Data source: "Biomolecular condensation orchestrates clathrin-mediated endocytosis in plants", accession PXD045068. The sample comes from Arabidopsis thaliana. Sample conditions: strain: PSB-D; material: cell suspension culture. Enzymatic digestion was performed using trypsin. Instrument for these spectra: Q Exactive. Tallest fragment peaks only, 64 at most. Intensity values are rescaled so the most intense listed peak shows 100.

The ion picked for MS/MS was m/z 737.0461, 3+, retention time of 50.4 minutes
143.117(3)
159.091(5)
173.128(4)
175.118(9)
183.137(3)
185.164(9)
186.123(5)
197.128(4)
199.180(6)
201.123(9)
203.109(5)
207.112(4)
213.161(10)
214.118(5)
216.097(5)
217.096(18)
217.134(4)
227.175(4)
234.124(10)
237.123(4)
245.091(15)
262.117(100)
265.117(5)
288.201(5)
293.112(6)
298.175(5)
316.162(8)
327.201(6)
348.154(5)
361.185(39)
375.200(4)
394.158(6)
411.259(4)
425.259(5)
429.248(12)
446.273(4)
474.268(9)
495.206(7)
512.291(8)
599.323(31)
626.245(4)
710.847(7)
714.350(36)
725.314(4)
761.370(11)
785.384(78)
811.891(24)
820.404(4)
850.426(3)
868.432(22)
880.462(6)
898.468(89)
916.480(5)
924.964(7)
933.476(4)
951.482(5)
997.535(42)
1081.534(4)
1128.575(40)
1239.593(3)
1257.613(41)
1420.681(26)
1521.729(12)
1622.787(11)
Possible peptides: {"FNVLLTTYEMVLADSSHLR": "secure, 99%"}
Calculated mass: 2208.1249 Da; Error: -3.8 ppm; Bond coverage: 17 of 18; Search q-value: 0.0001; Order not fixed by the main ion series: F1-N2
Annotated peaks: 175.118 = y_1 | 185.164 = internal VL-CO | 186.123 = internal NV-CO | 199.180 = internal LL-CO | 213.161 = internal VL | 214.118 = internal NV | 227.175 = internal LL | 234.124 = a_2 | 237.123 = internal TY-CO | 245.091 = b_2-NH3 | 262.117 = b_2 | 265.117 = internal TY | 288.201 = y_2 | 293.112 = internal YE | 327.201 = internal NVL | 361.185 = b_3 | 394.158 = internal TYE | 425.259 = y_3 | 446.273 = a_4 | 474.268 = b_4 | 495.206 = internal TTYE | 512.291 = y_4 | 599.323 = y_5 | 710.847 = y_12++ | 714.350 = y_6 | 761.370 = y_13++ | 785.384 = y_7 | 811.891 = y_14++ | 868.432 = y_15++ | 880.462 = y_8-H2O | 898.468 = y_8 | 997.535 = y_9 | 1128.575 = y_10 | 1257.613 = y_11 | 1420.681 = y_12 | 1521.729 = y_13 | 1622.787 = y_14